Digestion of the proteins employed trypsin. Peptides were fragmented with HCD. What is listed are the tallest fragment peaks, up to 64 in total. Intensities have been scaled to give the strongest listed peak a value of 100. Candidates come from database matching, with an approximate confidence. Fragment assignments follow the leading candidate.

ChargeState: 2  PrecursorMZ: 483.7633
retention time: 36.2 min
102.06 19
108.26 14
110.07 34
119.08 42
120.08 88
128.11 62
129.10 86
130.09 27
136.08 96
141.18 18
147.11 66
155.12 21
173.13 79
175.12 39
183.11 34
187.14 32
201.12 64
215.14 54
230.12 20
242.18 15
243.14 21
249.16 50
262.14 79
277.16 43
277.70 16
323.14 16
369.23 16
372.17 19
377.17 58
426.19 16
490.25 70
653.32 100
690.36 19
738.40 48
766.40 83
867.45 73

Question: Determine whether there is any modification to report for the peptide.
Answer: Modifications to report: none.

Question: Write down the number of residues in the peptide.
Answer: 8 amino acid residues.

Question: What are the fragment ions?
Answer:
mz,ion
147.11,y1 +K
262.14,y2 +D
377.17,y3 +D
490.25,y4 +L
653.32,y5 +Y
766.40,y6 +L
867.45,y7 +T
201.12,b2 +VT
129.10,y1-H2O
130.09,y1-NH3
183.11,b2-H2O
173.13,a2
187.14,TL-CO internal
215.14,TL internal
249.16,LY-CO internal
277.16,LY internal
136.08,imm(Y)

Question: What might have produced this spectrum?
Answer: VTLYLDDK
Probability: 99%

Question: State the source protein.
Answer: Altered inheritance of mitochondria protein 23, mitochondrial (AIM23, P47015), residues 244 to 251.